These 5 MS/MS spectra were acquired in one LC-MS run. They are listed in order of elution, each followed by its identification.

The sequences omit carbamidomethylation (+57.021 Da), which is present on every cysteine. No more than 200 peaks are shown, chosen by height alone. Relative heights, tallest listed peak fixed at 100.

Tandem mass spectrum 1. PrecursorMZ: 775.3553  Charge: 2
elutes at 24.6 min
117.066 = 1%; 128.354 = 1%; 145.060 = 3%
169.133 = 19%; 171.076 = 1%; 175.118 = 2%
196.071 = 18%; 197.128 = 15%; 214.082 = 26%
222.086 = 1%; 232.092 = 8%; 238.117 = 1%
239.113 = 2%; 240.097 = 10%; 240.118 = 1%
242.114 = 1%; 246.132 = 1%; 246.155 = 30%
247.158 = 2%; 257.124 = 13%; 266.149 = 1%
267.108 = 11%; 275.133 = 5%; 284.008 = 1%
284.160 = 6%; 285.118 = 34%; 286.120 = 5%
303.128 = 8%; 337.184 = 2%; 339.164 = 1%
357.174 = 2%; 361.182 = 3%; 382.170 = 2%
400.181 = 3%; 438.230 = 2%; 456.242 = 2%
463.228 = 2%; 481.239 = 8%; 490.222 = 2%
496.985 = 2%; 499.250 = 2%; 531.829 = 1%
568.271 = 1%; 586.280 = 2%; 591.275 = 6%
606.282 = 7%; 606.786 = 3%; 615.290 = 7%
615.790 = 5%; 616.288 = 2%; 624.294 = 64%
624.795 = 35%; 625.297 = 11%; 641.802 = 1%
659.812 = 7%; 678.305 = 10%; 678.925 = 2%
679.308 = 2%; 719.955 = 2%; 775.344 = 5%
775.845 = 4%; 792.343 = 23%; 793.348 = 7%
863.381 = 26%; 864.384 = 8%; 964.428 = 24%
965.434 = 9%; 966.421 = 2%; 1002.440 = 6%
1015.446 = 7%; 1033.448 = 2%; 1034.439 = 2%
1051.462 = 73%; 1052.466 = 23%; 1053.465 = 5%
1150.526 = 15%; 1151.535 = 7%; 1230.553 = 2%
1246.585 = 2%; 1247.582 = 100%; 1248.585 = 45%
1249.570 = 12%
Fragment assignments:
mz,ion
175.12,y1+
246.16,y2+
361.18,y3+
490.22,y4+
591.28,y5+
678.31,y6+
792.34,y7+
863.38,y8+
964.43,y9+
1051.46,y10+
1150.53,y11+
1247.58,y12+
624.29,y12++
659.81,y13++
145.06,b2+
232.09,b3+
303.13,b4+
400.18,b5+
499.25,b6+
586.28,b7+
1033.45,y10-H2O+
1230.55,y12-NH3+
615.29,y12-H2O++
214.08,b3-H2O+
285.12,b4-H2O+
382.17,b5-H2O+
481.24,b6-H2O+
568.27,b7-H2O+
117.07,a2+
275.13,a4+
169.13,internal PV-CO
197.13,internal PV
266.15,internal PVS-H2O
284.16,internal PVS
456.24,internal PVSTA
247.16,y2+ M+1
286.12,b4-H2O+ M+1
615.79,y12-H2O++ M+1
616.29,y12-H2O++ M+2
624.80,y12++ M+1
625.30,y12++ M+2
679.31,y6+ M+1
793.35,y7+ M+1
864.38,y8+ M+1
965.43,y9+ M+1
1052.47,y10+ M+1
1053.47,y10+ M+2
1151.54,y11+ M+1
1248.59,y12+ M+1
Assignment: GSSAPVSTANSTEDAR
Confidence: 99%
Formula: C60H100N20O28
Monoisotopic mass: 1548.7016 Da
Explained intensity: 84%
From protein: Raftlin (RFTN1, Q14699)
Position in protein: 173-188

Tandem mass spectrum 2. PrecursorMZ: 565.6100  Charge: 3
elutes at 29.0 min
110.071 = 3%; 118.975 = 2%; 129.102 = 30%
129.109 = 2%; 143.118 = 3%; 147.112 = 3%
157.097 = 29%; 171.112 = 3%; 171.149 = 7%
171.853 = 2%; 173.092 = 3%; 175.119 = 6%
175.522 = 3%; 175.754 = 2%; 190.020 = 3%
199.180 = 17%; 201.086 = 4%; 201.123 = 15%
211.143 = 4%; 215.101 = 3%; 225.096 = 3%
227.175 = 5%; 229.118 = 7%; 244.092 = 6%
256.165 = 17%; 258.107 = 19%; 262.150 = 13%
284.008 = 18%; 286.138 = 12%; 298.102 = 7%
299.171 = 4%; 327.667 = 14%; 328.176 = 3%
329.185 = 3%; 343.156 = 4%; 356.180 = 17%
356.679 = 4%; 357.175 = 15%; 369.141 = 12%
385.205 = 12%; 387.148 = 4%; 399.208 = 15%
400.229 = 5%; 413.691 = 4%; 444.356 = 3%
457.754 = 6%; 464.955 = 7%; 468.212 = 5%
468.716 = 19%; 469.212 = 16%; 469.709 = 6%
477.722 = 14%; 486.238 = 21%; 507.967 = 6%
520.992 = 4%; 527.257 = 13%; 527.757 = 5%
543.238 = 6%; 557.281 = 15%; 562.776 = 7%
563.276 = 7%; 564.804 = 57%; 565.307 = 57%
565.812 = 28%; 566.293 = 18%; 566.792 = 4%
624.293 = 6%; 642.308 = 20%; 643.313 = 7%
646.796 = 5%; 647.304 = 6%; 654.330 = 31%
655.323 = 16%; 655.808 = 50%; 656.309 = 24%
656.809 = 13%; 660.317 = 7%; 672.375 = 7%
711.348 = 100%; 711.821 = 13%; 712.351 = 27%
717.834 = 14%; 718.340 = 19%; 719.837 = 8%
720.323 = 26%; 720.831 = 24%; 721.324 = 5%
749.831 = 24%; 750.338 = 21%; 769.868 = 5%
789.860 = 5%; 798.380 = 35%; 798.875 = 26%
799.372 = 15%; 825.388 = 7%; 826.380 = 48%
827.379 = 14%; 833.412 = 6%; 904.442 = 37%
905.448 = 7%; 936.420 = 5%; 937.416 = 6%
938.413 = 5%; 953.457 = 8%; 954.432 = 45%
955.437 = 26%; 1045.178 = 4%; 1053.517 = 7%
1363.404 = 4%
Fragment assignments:
mz,ion
175.12,y1+
262.15,y2+
399.21,y3+
486.24,y4+
557.28,y5+
654.33,y6+
327.67,y6++
711.35,y7+
356.18,y7++
826.38,y8+
413.69,y8++
954.43,y9+
477.72,y9++
1053.52,y10+
527.26,y10++
562.78,y11++
655.81,y13++
720.32,y14++
769.87,y15++
798.38,y16++
157.10,b2+
256.17,b3+
385.21,b4+
642.31,b7+
936.42,y9-H2O+
937.42,y9-NH3+
468.72,y9-H2O++
646.80,y13-H2O++
647.30,y13-NH3++
711.82,y14-NH3++
789.86,y16-NH3++
624.29,b7-H2O+
129.10,a2+
143.12,internal AV-CO
171.11,internal AV
173.09,internal EA-CO
201.09,internal EA
201.12,internal VE-CO
225.10,internal SH
229.12,internal VE
244.09,internal QN[Deamidated]
258.11,internal GEA
286.14,internal GVE
299.17,internal AVQ
357.18,internal GEAV
387.15,internal EGEA
110.07,imm(H)
356.68,y7++ M+1
527.76,y10++ M+1
563.28,y11++ M+1
643.31,b7+ M+1
656.31,y13++ M+1
656.81,y13++ M+2
712.35,y7+ M+1
720.83,y14++ M+1
798.88,y16++ M+1
799.37,y16++ M+2
827.38,y8+ M+1
938.41,y9-NH3+ M+1
955.44,y9+ M+1
Assignment: VGVEGEAVQN[Deamidated]GPASHSR
Confidence: 90%
Formula: C69H111N23O27
Monoisotopic mass: 1693.8020 Da
Explained intensity: 65%
From protein: Raftlin (RFTN1, Q14699)
Position in protein: 529-545

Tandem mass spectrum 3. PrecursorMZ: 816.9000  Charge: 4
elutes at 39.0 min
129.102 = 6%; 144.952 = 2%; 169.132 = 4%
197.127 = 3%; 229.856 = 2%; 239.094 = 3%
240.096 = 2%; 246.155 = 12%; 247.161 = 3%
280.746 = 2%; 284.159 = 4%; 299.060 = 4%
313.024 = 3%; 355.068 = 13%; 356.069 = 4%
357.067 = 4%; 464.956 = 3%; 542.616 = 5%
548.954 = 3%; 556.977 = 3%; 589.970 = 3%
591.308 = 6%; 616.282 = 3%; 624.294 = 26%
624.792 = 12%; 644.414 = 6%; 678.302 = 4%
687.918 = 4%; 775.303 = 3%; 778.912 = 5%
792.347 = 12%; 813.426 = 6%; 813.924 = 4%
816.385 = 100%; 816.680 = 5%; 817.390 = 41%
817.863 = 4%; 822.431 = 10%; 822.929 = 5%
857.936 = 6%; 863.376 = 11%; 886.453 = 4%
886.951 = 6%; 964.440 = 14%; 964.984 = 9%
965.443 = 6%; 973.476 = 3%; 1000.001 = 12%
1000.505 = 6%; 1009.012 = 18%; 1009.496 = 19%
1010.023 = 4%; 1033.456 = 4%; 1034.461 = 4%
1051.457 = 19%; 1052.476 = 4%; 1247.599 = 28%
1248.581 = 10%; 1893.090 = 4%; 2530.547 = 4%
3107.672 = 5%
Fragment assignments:
mz,ion
246.16,y2+
678.30,y6+
792.35,y7+
863.38,y8+
964.44,y9+
1051.46,y10+
1247.60,y12+
624.29,y12++
644.41,b6+
778.91,b14++
822.43,b15++
857.94,b16++
886.45,b17++
591.31,b17+++
973.48,b19++
1009.01,b20++
1033.46,y10-H2O+
813.43,b15-H2O++
964.98,b19-NH3++
1000.00,b20-H2O++
169.13,internal PV-CO
197.13,internal PV
284.16,internal PVS
247.16,y2+ M+1
624.79,y12++ M+1
813.92,b15-H2O++ M+1
822.93,b15++ M+1
886.95,b17++ M+1
965.44,y9+ M+1
1000.51,b20-H2O++ M+1
1034.46,y10-H2O+ M+1
Assignment: KFVGVIPQYHSSVNSAGSSAPVSTANSTEDAR picked at isotope +1
Confidence: 90%
Formula: C139H219N41O50
Monoisotopic mass: 3262.5854 Da
Explained intensity: 50%
From protein: Raftlin (RFTN1, Q14699)
Position in protein: 157-188

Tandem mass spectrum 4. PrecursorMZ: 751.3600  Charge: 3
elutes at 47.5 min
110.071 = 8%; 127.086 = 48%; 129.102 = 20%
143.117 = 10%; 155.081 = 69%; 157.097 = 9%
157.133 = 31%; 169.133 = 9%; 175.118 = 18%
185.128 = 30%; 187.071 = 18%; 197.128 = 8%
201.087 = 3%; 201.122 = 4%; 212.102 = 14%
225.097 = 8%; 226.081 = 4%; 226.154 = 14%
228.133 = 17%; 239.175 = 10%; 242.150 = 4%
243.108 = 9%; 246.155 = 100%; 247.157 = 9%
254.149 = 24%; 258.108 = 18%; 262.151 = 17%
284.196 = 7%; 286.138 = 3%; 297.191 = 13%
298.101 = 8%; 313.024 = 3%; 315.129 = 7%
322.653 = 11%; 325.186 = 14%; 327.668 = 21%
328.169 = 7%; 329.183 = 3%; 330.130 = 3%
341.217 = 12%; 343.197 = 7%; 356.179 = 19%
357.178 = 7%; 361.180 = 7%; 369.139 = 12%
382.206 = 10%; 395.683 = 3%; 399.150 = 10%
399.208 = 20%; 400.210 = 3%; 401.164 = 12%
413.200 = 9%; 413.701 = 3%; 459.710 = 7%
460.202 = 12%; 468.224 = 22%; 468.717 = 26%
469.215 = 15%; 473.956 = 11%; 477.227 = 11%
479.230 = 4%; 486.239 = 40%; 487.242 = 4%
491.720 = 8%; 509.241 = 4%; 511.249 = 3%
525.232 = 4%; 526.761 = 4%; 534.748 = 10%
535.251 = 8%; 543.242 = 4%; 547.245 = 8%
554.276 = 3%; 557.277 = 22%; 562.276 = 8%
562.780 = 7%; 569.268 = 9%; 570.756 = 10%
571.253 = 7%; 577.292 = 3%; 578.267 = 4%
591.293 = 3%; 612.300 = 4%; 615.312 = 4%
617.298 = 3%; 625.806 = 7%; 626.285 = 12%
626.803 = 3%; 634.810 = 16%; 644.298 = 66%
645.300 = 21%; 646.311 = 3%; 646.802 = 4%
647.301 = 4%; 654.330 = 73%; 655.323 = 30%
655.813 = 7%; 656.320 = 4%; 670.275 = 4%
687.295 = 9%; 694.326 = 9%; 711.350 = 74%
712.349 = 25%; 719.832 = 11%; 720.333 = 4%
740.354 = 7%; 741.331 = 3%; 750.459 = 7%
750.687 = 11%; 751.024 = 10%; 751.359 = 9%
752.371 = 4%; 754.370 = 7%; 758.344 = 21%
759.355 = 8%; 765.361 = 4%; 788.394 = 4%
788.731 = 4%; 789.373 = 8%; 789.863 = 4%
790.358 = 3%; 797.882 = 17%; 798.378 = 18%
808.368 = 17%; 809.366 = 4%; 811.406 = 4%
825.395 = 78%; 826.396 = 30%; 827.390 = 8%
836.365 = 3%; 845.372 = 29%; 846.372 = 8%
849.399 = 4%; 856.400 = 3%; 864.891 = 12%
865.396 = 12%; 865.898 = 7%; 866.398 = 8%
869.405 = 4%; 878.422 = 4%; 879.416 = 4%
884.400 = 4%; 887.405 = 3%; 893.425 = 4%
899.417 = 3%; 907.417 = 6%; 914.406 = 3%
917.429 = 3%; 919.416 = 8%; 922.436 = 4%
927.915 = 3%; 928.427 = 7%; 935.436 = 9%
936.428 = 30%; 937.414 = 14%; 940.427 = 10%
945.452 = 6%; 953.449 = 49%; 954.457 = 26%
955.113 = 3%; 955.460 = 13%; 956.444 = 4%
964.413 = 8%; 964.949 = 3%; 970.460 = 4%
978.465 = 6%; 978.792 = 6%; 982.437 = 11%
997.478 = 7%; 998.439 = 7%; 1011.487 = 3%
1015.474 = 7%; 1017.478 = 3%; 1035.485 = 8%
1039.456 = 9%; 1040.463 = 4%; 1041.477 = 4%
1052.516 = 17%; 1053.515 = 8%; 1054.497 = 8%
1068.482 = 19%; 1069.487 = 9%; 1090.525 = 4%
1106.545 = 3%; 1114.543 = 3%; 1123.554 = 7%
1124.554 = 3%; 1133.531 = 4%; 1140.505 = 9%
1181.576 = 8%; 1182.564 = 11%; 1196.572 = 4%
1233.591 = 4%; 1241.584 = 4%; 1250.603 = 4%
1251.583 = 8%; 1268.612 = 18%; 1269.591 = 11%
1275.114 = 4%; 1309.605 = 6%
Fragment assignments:
mz,ion
175.12,y1+
262.15,y2+
399.21,y3+
486.24,y4+
557.28,y5+
654.33,y6+
327.67,y6++
711.35,y7+
356.18,y7++
825.40,y8+
413.20,y8++
953.45,y9+
477.23,y9++
1052.52,y10+
526.76,y10++
1123.55,y11+
562.28,y11++
719.83,y14++
797.88,y16++
228.13,b3+
341.22,b4+
468.22,y4-H2O+
694.33,y7-NH3+
808.37,y8-NH3+
935.44,y9-H2O+
936.43,y9-NH3+
468.72,y9-NH3++
1035.49,y10-NH3+
646.80,y13-NH3++
789.37,y16-NH3++
127.09,internal GP-CO
129.10,internal GV-CO
155.08,internal GP
157.10,internal GV
187.07,internal EG
201.09,internal EA
225.10,internal SH
243.11,internal QN
258.11,internal GEA
284.20,internal GLL
286.14,internal GVE
357.18,internal GEAV
110.07,imm(H)
328.17,y6++ M+1
400.21,y3+ M+1
413.70,y8++ M+1
469.22,y9-NH3++ M+1
487.24,y4+ M+1
562.78,y11++ M+1
647.30,y13-NH3++ M+1
712.35,y7+ M+1
720.33,y14++ M+1
798.38,y16++ M+1
809.37,y8-NH3+ M+1
826.40,y8+ M+1
954.46,y9+ M+1
955.46,y9+ M+2
1053.52,y10+ M+1
1124.55,y11+ M+1
Assignment: GGLLCGVGVEGEAVQNGPASHSR picked at isotope +1
Confidence: 90%
Formula: C92H151N31O33S
Monoisotopic mass: 2250.0811 Da
Explained intensity: 47%
From protein: Raftlin (RFTN1, Q14699)
Position in protein: 523-545

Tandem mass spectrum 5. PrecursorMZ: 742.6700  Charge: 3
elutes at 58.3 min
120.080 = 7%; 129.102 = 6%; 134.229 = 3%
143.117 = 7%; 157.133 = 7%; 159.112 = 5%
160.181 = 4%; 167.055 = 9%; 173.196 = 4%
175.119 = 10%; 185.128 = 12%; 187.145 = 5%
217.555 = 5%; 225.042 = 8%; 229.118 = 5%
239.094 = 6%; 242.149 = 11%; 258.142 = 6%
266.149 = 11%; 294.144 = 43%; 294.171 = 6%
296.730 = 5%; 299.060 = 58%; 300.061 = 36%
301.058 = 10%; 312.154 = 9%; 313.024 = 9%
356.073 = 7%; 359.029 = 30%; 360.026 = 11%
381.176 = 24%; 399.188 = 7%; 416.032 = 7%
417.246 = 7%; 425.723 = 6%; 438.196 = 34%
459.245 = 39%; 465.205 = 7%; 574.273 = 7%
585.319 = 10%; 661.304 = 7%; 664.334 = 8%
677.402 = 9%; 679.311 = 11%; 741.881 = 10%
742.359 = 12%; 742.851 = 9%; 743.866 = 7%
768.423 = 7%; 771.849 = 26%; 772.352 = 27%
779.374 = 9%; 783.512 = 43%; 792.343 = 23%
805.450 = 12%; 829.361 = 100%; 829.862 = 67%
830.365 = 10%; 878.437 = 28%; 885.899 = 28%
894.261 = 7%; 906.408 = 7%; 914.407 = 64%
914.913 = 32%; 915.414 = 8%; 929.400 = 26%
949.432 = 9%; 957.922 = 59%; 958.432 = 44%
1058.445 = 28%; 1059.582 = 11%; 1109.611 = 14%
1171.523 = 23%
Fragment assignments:
mz,ion
175.12,y1+
459.25,y3+
574.27,y4+
661.30,y5+
792.34,y6+
929.40,y7+
465.21,y7++
1058.45,y8+
1171.52,y9+
679.31,y10++
771.85,y12++
829.36,y13++
885.90,y14++
914.41,y15++
957.92,y16++
312.15,b3+
399.19,b4+
294.14,b3-H2O+
381.18,b4-H2O+
438.20,b5-H2O+
229.12,internal LD
120.08,imm(F)
772.35,y12++ M+1
829.86,y13++ M+1
830.37,y13++ M+2
914.91,y15++ M+1
915.41,y15++ M+2
958.43,y16++ M+1
Assignment: [Gln->pyro-Glu]-QTVSGLDANWLEHMSDHFR
Confidence: 99%
Formula: C97H140N28O31S
Monoisotopic mass: 2224.9960 Da
Explained intensity: 60%
From protein: Raftlin (RFTN1, Q14699)
Position in protein: 309-327

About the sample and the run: Sample source (organism): Homo sapiens. The technique used to fragment the peptides was HCD.